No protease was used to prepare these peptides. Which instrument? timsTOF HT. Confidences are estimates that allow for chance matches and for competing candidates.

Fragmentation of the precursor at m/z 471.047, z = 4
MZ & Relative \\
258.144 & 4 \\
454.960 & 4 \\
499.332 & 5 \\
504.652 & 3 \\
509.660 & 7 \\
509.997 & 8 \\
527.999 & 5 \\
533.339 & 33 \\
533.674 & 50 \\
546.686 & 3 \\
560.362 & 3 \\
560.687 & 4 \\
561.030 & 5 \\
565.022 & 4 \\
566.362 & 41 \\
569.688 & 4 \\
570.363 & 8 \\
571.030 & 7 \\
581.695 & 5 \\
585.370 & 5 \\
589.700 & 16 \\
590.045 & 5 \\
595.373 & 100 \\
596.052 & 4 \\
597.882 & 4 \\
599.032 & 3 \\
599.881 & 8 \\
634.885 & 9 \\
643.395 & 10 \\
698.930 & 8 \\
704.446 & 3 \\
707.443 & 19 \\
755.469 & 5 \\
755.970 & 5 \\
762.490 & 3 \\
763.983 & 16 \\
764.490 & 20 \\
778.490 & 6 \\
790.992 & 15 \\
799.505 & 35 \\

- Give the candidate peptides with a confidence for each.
  PSVALKSPRLRRVFVVG [0.99]

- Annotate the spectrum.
  599.881	y10++
643.395	y11++
707.443	y12++
763.983	y13++
509.660	y13+++
799.505	y14++
533.339	y14+++
566.362	y15+++
595.373	y16+++
569.688	b15+++
634.885	y11-NH3++
698.930	y12-NH3++
755.469	y13-NH3++
790.992	y14-NH3++
258.144	int(SVA)
509.997	y13+++ iso1
533.674	y14+++ iso1
755.970	y13-NH3++ iso1
764.490	y13++ iso1

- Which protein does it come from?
  Sterol carrier protein 2 (Scp2, P32020), residues 2 to 18.